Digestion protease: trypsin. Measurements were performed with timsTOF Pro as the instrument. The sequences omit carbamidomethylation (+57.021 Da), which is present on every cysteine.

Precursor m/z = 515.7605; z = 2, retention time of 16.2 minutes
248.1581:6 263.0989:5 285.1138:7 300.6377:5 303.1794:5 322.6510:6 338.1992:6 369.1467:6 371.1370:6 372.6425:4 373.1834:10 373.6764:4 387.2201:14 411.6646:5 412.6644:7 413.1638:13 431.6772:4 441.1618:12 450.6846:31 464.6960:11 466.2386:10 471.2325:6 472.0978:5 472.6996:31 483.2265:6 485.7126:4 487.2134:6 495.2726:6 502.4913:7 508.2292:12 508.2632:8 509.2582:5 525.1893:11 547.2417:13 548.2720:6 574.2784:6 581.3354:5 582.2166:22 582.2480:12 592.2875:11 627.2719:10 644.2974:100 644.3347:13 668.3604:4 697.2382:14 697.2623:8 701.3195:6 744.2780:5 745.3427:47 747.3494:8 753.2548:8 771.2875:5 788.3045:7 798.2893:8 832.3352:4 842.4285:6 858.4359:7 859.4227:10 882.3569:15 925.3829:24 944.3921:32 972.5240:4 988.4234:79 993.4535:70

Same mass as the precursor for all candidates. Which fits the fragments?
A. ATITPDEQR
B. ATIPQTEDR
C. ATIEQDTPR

ATITPDEQR, labeled A. Matching the b and y ions to the spectrum gives 8 for A, 3 for B and 3 for C.

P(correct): 98%
Annotation: 303.1794 y2, 322.6510 y5++, 373.1834 y6++, 387.2201 b4, 471.2325 y8-H2O++, 547.2417 y4, 627.2719 y5-NH3, 644.2974 y5, 745.3427 y6, 858.4359 y7